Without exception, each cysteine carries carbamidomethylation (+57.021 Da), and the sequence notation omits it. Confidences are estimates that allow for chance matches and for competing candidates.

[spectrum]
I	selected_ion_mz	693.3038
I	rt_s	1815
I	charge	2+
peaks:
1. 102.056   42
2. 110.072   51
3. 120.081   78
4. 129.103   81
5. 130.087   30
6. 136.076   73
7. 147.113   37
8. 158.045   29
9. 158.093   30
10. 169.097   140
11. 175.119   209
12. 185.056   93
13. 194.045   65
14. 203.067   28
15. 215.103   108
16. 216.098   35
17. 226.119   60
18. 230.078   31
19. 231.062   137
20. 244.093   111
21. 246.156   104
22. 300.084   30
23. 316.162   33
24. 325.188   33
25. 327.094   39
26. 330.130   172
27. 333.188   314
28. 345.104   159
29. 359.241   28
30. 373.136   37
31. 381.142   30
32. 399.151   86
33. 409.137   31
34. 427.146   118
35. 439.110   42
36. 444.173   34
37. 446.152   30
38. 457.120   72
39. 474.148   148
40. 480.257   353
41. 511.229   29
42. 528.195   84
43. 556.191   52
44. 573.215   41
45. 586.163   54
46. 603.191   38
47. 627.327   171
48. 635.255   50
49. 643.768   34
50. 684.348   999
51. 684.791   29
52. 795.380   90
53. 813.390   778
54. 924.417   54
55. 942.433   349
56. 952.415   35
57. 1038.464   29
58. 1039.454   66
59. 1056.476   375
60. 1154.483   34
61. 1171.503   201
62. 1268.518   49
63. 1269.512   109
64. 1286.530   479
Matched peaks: 175.119 [y1 +R]; 246.156 [y2 +A]; 333.188 [y3 +S]; 480.257 [y4 +F]; 627.327 [y5 +F]; 684.348 [y6 +G]; 813.390 [y7 +E]; 942.433 [y8 +E]; 1056.476 [y9 +N]; 1171.503 [y10 +D]; 1286.530 [y11 +N(+0.98)]; 643.768 [y11^2+]; 215.103 [b2 +VN(+0.98)]; 330.130 [b3 +D]; 444.173 [b4 +N]; 573.215 [b5 +E]; 158.093 [y1-NH3]; 316.162 [y3-NH3]; 795.380 [y7-H2O]; 924.417 [y8-H2O]; 1038.464 [y9-H2O]; 1039.454 [y9-NH3]; 1154.483 [y10-NH3]; 1268.518 [y11-H2O]; 1269.512 [y11-NH3]; 635.255 [y11-NH3^2+]; 427.146 [b4-NH3]; 556.191 [b5-NH3]; 684.791 [precursor-NH3^2+]; 203.067 [internal N(+0.98)D-CO]; 216.098 [internal NE-CO]; 230.078 [internal DN]; 231.062 [internal N(+0.98)D]; 244.093 [internal NE]; 345.104 [internal N(+0.98)DN]; 373.136 [internal NEE]; 474.148 [internal N(+0.98)DNE]; 102.056 [immonium E]; 120.081 [immonium F]
Candidate peptides: {"VN(+0.98)DNEEGFFSAR": 0.99}
Molecular formula: C59H84N16O23 | Monoisotopic mass: 1384.5895 Da | Mass error: +2.5 ppm | Matched intensity: 83% | Bonds covered: 11 of 11 | Species: Homo sapiens | Observed mass: 1384.593 Da

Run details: Biological source: Homo sapiens. Conditions of this sample: material: blood plasma; clinical group: obesity; extract: undepleted plasma digest. Which fragmentation method? HCD.